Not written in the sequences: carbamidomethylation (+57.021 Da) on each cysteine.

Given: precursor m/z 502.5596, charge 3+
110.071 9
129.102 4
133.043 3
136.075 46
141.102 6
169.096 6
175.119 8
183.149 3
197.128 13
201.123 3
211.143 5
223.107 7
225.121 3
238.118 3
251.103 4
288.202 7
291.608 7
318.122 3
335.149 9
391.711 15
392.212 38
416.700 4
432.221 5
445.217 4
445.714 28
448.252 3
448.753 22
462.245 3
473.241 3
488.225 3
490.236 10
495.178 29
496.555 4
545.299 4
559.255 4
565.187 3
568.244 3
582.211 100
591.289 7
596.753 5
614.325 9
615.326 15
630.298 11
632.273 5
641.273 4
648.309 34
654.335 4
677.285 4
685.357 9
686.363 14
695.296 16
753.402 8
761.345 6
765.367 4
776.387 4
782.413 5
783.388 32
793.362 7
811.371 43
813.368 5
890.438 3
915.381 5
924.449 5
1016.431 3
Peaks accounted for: 175.119 is y1, 335.149 is y2, 495.178 is y3, 582.211 is y4, 291.608 is y4^2, 695.296 is y5, 915.381 is y7, 1016.431 is y8, 641.273 is y11^2, 225.121 is b2, 490.236 is b5, 591.289 is b6, 648.309 is b7, 811.371 is b8, 924.449 is b9, 318.122 is y2-NH3, 565.187 is y4-NH3, 677.285 is y5-H2O, 568.244 is y9-H2O^2, 596.753 is y10-H2O^2, 632.273 is y11-H2O^2, 630.298 is b7-H2O, 793.362 is b8-H2O, 197.128 is a2, 462.245 is a5, 496.555 is precursor-H2O^3, 201.123 is internal LS, 110.071 is Imm-H, 133.043 is Imm-C(cam), 136.075 is Imm-Y
Sequences that fit:
- [-18.0106]-ELAGHTGYLSCCR: 0.50
Precursor neutral mass: 1504.657 Da

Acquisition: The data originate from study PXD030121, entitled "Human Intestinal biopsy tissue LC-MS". Derived from Homo sapiens. Conditions of this sample: material: colon biopsy tissue; clinical group: severe ulcerative colitis; treatment: none (no infliximab history). Enzymatic digestion was performed using trypsin. The fragmentation method was HCD, and the measurements were made on Orbitrap Exploris 480.